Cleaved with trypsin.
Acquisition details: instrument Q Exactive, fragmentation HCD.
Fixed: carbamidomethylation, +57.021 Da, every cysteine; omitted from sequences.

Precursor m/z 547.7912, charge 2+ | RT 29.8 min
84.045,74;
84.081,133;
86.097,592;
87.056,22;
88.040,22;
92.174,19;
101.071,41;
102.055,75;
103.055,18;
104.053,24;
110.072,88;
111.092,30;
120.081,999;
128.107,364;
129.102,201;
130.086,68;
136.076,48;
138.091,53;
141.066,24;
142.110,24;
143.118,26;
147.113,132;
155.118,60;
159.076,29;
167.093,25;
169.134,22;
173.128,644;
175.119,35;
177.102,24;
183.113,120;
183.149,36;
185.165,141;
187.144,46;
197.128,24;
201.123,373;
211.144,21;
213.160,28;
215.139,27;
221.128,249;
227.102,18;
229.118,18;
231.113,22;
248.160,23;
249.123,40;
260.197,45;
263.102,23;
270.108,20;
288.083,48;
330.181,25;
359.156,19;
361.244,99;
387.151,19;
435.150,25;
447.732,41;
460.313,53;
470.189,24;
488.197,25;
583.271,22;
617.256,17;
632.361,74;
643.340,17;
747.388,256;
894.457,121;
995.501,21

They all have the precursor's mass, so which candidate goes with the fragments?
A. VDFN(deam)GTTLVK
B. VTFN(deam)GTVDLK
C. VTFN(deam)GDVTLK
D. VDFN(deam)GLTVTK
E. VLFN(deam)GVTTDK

Option C. Matched fragment ions of the b and y series: 3 for A, 8 for B, 10 for C, 3 for D and 3 for E.

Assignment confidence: 99%
Annotation:
120.081 F immonium
173.128 a2
86.097 L/I immonium
201.123 b2
747.388 y7
221.128 int(TF-CO)
129.102 y1-H2O
84.081 K-NH3 immonium
147.113 y1
894.457 y8
183.113 b2-H2O
361.244 y3
632.361 y6
130.086 y1-NH3
460.313 y4
288.083 int(N(deam)GD)
187.144 int(TL-CO)
260.197 y2
447.732 y8 2+
249.123 int(TF)
215.139 int(TL)
435.150 int(FN(deam)GD)
330.181 b3-H2O
197.128 int(TL-H2O)
263.102 int(FN(deam))
88.040 D immonium
231.113 int(TF-H2O)
995.501 y9
387.151 int(N(deam)GDV)
617.256 b6-H2O